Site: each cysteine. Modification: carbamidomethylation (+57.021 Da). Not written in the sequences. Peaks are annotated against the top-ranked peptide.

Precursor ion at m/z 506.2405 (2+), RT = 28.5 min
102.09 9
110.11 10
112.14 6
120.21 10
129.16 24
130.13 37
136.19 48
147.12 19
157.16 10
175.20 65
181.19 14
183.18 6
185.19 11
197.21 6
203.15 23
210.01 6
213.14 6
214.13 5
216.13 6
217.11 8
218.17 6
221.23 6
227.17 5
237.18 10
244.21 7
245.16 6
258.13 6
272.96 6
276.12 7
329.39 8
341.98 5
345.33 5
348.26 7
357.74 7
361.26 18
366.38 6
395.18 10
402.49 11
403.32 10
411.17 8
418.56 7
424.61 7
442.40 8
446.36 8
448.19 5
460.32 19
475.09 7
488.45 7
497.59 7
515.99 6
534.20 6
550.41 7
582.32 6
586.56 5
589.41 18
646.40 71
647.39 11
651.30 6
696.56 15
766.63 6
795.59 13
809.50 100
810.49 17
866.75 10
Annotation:
y3 +ADR	361.26
y4 +V	460.32
y5 +E	589.41
y6 +G	646.40
y7 +Y	809.50
b2 +TT	203.15
b3 +Y	366.38
b6 +GEV	651.30
y1-H2O	157.16
y4-H2O	442.40
b2-H2O	185.19
b3-H2O	348.26
b5-H2O	534.20
y1 or a2	175.20
imm Y	136.19
y6 13C	647.39
y7 13C	810.49
Suggested sequence: TTYGEVADR (99%)
Modified residues: none
Chemical formula: C42H66N12O17
Calculated mass: 1010.4669 Da
Mass error: -0.4 ppm
Explained intensity: 52%
Bonds covered: 5 of 8
Stretches of unproven order: A7-R9

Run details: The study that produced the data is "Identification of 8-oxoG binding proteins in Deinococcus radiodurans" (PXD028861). Taxonomy: Deinococcus radiodurans R1 = ATCC 13939 = DSM 20539. The sample: strain: R1 (ATCC 13939); material: whole-cell lysate; genotype: wild type; treatment: 8-oxoG-modified RNA bait; medium: TGY; time: harvested at OD600 0.8; extract: RNA affinity pull-down eluate. Peptides were generated by digestion with trypsin. Ions fragmented via HCD. Low-resolution MS/MS; allow 0.5 m/z on fragment masses.